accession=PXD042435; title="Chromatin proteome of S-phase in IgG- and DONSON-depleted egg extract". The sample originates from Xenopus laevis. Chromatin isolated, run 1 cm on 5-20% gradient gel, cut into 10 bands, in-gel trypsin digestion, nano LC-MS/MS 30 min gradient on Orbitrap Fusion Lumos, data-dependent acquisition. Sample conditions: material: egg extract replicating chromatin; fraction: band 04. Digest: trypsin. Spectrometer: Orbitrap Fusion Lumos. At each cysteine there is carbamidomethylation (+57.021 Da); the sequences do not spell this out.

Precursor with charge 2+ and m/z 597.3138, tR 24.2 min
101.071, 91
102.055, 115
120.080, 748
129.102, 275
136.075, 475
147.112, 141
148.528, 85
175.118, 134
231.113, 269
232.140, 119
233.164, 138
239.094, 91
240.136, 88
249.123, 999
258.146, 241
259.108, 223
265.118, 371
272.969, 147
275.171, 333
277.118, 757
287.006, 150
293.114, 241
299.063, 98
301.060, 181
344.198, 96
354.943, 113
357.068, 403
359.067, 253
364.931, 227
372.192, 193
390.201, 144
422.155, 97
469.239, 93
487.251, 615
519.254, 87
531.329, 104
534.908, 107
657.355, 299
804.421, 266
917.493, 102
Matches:
  EFLFGLPDQK (99%)
Mods: none
Monoisotopic mass: 1192.6128 Da
Intensity explained: 59%
Bond coverage: 7 of 9
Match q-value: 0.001
Protein: ATPase family, AAA domain containing 2B L homeolog isoform X1 (atad2b.L, A0A1L8GBQ6)
Taxon: Xenopus laevis
Stretches of unproven order: E1-F2, G5-L6
Explained peaks: 249.123: a2, 277.118: b2, 120.080: imm. F, 487.251: y4, 275.171: y2, 657.355: y6, 129.102: y1-H2O, 804.421: b7, 258.146: y2-NH3, 259.108: b2-H2O, 372.192: b3-H2O, 390.201: b3, 147.112: y1, 102.055: a1, 917.493: y8, 469.239: y4-H2O, 101.071: imm. Q, 519.254: b4-H2O